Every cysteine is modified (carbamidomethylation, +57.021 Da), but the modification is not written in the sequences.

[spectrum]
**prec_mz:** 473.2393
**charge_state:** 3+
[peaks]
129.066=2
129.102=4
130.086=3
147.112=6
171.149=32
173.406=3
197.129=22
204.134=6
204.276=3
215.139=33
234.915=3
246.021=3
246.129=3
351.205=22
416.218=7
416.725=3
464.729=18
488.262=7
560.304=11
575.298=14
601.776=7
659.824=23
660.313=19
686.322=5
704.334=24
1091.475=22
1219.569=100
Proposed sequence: VVCLDRDCRPK
ID confidence: secure
Other possibilities: -
Mods: only the fixed ones
Formula: C57H100N20O18S2
Calculated monoisotopic mass: 1416.6966 Da
Intensity explained: 52%
Cleavages seen: 5 of 10
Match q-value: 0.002
Observed mass: 1416.696 Da
Peak labels: y1+ 147.112, y4+ 560.304, y6++ 416.218, y9+ 1219.569, y10++ 659.824, y1-H2O+ 129.102, y1-NH3+ 130.086, y7-H2O++ 464.729, y9-NH3++ 601.776, a2+ 171.149

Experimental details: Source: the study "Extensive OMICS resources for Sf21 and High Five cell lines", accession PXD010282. The study's record names Spodoptera frugiperda and Trichoplusia ni. The sample: strain: High Five; material: cells; extract: tryptic peptides, high pH reversed-phase prefractionated; method: MaxQuant Andromeda peak list, HCD FTMS. Peptides were generated by digestion with trypsin. Fragment peaks have been charge-reduced to 1+ wherever their charge could be determined.